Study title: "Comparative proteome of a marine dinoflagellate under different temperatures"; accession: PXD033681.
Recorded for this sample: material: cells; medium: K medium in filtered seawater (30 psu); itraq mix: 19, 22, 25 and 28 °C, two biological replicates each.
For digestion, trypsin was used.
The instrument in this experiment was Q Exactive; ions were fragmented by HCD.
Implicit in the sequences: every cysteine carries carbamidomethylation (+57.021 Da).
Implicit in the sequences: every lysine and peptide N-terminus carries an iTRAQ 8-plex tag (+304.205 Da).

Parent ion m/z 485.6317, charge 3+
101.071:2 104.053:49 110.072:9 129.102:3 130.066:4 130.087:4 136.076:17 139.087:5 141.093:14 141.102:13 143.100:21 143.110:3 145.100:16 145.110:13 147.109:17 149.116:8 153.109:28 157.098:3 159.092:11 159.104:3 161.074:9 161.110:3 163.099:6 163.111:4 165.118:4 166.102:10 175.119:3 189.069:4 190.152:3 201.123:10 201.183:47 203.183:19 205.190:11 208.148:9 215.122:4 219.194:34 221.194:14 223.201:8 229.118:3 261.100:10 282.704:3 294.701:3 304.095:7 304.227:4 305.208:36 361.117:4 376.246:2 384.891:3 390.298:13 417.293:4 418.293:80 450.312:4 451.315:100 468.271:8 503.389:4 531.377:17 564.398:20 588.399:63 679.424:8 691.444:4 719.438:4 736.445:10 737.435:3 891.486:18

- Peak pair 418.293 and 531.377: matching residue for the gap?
  The interval measures 113.084 and matches leucine or isoleucine (L/I), residue mass 113.084.

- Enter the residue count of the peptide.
  8 residues long.

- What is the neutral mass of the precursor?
  By the relation M = (m/z − 1.00728) × 3, M is 1453.873 Da.

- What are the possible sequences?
  LLGMGDLK, 99%

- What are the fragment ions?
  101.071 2 ?
104.053 49 immonium M
110.072 9 ?
129.102 3 ?
130.066 4 ?
130.087 4 ?
136.076 17 ?
139.087 5 ?
141.093 14 ?
141.102 13 ?
143.100 21 ?
143.110 3 ?
145.100 16 ?
145.110 13 ?
147.109 17 ?
149.116 8 ?
153.109 28 ?
157.098 3 ?
159.092 11 ?
159.104 3 ?
161.074 9 internal GM-CO
161.110 3 ?
163.099 6 ?
163.111 4 ?
165.118 4 ?
166.102 10 ?
175.119 3 ?
189.069 4 internal GM
190.152 3 ?
201.123 10 internal DL-CO
201.183 47 ?
203.183 19 ?
205.190 11 ?
208.148 9 ?
215.122 4 ?
219.194 34 ?
221.194 14 ?
223.201 8 ?
229.118 3 internal DL
261.100 10 ?
282.704 3 y_2++
294.701 3 ?
304.095 7 internal MGD
304.227 4 ?
305.208 36 cleaved tag
361.117 4 internal GMGD
376.246 2 ?
384.891 3 ?
390.298 13 a_1
417.293 4 ?
418.293 80 b_1
450.312 4 ?
451.315 100 y_1
468.271 8 ?
503.389 4 ?
531.377 17 b_2
564.398 20 y_2
588.399 63 b_3
679.424 8 y_3
691.444 4 a_4
719.438 4 b_4
736.445 10 y_4
737.435 3 ?
891.486 18 b_6

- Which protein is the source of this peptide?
  Signal recognition particle 54 kDa protein (PCOR1329_LOCUS38643, A0ABN9TFN8, Prorocentrum cordatum), residues 294 to 301.

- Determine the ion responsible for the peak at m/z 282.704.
  The peak at m/z 282.704 is assigned to y_2++, which represents the last 2 residues (LK), charge 2+.